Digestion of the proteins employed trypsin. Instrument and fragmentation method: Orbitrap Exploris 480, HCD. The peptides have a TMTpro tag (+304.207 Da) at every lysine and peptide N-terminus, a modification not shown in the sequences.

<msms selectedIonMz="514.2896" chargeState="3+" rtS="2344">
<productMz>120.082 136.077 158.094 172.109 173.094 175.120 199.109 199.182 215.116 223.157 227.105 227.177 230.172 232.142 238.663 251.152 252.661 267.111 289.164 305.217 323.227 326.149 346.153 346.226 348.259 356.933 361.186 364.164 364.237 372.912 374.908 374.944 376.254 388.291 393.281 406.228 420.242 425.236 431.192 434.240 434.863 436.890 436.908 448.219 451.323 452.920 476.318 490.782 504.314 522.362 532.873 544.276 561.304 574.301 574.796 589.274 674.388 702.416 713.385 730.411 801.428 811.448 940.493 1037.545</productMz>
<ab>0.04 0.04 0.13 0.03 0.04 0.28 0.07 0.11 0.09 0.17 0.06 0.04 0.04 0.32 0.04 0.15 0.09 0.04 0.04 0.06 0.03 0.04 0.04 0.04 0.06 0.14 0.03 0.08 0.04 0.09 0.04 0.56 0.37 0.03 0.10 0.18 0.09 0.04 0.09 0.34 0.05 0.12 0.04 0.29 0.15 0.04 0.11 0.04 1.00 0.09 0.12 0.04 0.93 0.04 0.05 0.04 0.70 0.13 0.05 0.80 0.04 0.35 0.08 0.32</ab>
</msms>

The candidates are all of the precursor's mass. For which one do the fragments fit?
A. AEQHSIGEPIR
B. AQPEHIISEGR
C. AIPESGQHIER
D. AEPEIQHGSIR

B. The b and y ions that match come to 2 for A, 15 for B, 2 for C and 2 for D.

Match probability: 0.99
Ions assigned:
504.31,b2
561.30,y5
730.41,b4
674.39,y6
376.25,b1
811.45,y7
434.24,b5^2+
1037.55,y9
232.14,y2
448.22,y4
175.12,y1
406.23,y7^2+
223.16,int(HI-28)
251.15,int(HI)
158.09,y1-17
702.42,a4
199.18,int(II-28)
476.32,a2
215.12,y2-17
431.19,y4-17
364.16,int(PEH)
940.49,y8
199.11,int(PE-28)
227.11,int(PE)
305.22,tag ion
348.26,a1
713.39,b4-17
574.80,y10-17^2+
490.78,b6^2+
364.24,int(HII)
227.18,int(II)
425.24,b5-18^2+
574.30,y10-18^2+
544.28,y5-17
346.15,int(PEH-18)
267.11,int(EH)
361.19,y3